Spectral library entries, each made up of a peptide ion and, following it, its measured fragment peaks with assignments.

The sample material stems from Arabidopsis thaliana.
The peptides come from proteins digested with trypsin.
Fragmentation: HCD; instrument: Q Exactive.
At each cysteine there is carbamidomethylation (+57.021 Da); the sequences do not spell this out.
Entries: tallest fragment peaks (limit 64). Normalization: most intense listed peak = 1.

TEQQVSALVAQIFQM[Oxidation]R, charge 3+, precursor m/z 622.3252
BEGIN PEAKS
597.281 / 1.000 <y(4)>
533.285 / 0.685 <y(4)-CH4SO>
120.081 / 0.675 <immonium F>
710.366 / 0.598 <y(5)>
141.102 / 0.523
845.460 / 0.512 <y(7)-CH4SO>
909.466 / 0.511 <y(7)>
857.436 / 0.502 <b(8)>
646.371 / 0.494
838.422 / 0.450 <y(6)>
774.420 / 0.410 <y(6)-CH4SO>
744.346 / 0.385 <b(7)>
200.102 / 0.371 <internal AQ>
129.102 / 0.369
159.091 / 0.313
272.177 / 0.311
726.329 / 0.305 <b(7)-H2O>
450.212 / 0.291 <y(3)>
300.170 / 0.255
175.118 / 0.252 <y(1)>
815.335 / 0.248
647.359 / 0.233
877.388 / 0.224
171.112 / 0.213 <internal VA>
410.710 / 0.196
586.285 / 0.190 <b(5)>
534.273 / 0.186
936.896 / 0.185
203.102 / 0.181 <a(2)>
304.161 / 0.179
821.398 / 0.176 <y(6)-NH3>
429.222 / 0.170
430.236 / 0.167
231.097 / 0.164 <b(2)>
257.124 / 0.157 <internal QQ>
551.246 / 0.152
944.528 / 0.149 <y(8)-CH4SO>
386.211 / 0.143 <y(3)-CH4SO>
322.152 / 0.140 <y(2)>
478.755 / 0.137
143.118 / 0.133 <internal VA-CO>
130.065 / 0.127
762.357 / 0.124
132.080 / 0.120
437.713 / 0.120
187.087 / 0.119
901.383 / 0.117
289.133 / 0.116
487.216 / 0.109 <b(4)>
157.097 / 0.106
1008.533 / 0.105 <y(8)>
956.498 / 0.105 <b(9)>
371.228 / 0.104 <internal VSAL>
624.929 / 0.103
507.728 / 0.101
1101.470 / 0.101
1009.524 / 0.098 <b(10)-H2O>
359.156 / 0.098 <b(3)>
681.974 / 0.097
205.097 / 0.096
892.433 / 0.094 <y(7)-NH3>
1028.532 / 0.093
155.082 / 0.093
758.386 / 0.093
END PEAKS
How sure: firm, 99%